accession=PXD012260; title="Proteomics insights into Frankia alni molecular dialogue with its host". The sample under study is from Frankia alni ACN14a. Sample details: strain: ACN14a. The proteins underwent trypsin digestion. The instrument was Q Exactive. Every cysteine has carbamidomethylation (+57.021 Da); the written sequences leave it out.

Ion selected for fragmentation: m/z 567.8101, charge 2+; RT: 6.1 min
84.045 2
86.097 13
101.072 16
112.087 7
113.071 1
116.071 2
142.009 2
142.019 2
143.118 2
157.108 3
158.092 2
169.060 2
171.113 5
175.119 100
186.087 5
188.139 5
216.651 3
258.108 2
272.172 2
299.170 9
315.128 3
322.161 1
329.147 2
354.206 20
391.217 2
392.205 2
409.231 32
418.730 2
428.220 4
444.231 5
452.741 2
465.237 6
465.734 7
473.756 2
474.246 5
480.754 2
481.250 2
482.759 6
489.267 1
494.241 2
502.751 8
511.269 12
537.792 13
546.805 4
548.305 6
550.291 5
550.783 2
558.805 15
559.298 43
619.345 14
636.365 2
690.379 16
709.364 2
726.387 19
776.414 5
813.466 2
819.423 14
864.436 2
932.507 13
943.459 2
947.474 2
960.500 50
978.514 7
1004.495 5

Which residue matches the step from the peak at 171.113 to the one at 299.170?
The match is glutamine (Q): gap 128.057, residue mass 128.059.

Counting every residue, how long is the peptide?
Residues: 10.

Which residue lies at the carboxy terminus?
The residue is arginine (R).

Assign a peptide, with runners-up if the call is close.
LGQEAARPHR (0.99)

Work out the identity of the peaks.
84.05 (imm E-H2O); 86.10 (imm L/I); 101.07 (imm Q); 112.09 (imm R-NH3); 143.12 (a2); 157.11 (y1-H2O); 158.09 (y1-NH3); 171.11 (b2); 175.12 (y1); 186.09 (internal GQ); 258.11 (internal QE); 299.17 (b3); 315.13 (internal GQE); 329.15 (internal QEA); 354.21 (y6++); 392.21 (y3-NH3); 409.23 (y3); 418.73 (y7++); 428.22 (b4); 473.76 (y8-H2O++); 474.25 (y8-NH3++); 480.75 (b9++); 482.76 (y8++); 502.75 (y9-NH3++); 511.27 (y9++); 548.31 (y4-NH3); 558.81 (precursor-H2O++); 559.30 (precursor-NH3++); 619.35 (y5-NH3); 636.37 (y5); 690.38 (y6-NH3); 709.36 (b7-NH3); 726.39 (b7); 819.42 (y7-NH3); 932.51 (a9); 947.47 (y8-NH3); 960.50 (b9); 1004.50 (y9-NH3)

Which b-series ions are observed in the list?
b2, b3, b4, b7 and b9.

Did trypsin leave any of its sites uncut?
No.